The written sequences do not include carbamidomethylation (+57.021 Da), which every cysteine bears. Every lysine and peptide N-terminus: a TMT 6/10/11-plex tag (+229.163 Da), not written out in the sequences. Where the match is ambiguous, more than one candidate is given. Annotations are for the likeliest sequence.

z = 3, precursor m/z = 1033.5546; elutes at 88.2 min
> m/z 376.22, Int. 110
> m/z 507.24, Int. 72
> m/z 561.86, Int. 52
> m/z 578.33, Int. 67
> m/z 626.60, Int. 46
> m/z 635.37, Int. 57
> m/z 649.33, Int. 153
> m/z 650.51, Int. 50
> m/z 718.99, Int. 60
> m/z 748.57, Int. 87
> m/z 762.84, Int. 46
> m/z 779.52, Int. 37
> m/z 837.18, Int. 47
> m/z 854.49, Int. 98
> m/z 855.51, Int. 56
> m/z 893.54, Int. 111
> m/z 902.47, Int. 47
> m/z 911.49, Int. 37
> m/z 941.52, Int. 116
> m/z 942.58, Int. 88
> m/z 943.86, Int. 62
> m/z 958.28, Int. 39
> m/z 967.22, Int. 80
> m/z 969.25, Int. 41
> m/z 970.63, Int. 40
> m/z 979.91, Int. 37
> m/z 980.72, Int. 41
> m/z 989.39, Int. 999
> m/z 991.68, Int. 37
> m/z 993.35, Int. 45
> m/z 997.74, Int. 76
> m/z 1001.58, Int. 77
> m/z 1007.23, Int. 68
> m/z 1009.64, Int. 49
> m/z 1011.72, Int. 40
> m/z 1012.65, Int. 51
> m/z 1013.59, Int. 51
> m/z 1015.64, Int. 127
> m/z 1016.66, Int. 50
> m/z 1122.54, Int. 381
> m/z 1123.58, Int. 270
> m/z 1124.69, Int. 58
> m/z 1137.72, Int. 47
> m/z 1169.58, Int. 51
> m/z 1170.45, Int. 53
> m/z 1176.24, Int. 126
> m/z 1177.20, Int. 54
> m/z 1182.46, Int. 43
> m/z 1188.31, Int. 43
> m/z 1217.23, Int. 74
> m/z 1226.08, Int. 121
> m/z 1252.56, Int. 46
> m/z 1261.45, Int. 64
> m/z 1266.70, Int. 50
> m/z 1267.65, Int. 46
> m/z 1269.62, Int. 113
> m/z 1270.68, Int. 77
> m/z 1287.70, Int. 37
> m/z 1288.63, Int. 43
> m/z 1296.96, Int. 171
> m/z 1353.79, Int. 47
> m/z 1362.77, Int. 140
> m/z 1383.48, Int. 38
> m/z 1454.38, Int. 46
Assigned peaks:
- y1+, 376.22
- y2+, 507.24
- y3+, 578.33
- y4+, 649.33
- y5+, 748.57
- y6+, 911.49
- y8+, 1122.54
- y8++, 561.86
- y9+, 1269.62
- y9++, 635.37
- y12++, 779.52
- b6+, 854.49
- b7+, 941.52
- b9+, 1137.72
- b10+, 1266.70
- b11+, 1353.79
- b17++, 989.39
- b20++, 1176.24
- b21++, 1226.08
- b23++, 1296.96
- y6-H2O+, 893.54
- y4+ M+1, 650.51
- b6+ M+1, 855.51
- b7+ M+1, 942.58
- y8+ M+1, 1123.58
- b10+ M+1, 1267.65
- y9+ M+1, 1270.68
Proposed peptide: LIAVDISPVESTSSSNFPNYVAAMK (prob. 0.99)
PTMs: only the fixed ones
Chemical formula: C133[13C]8H226N30[15N]2O43S
Monoisotopic mass: 3097.6411 Da
Mass error: +0.3 ppm
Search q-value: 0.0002

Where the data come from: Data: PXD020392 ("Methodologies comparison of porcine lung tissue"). Species: Sus scrofa domesticus. The peptides come from proteins digested with trypsin. The measurements used Orbitrap Fusion Lumos as the mass spectrometer and CID for fragmentation. Low-resolution MS/MS; allow 0.5 m/z on fragment masses.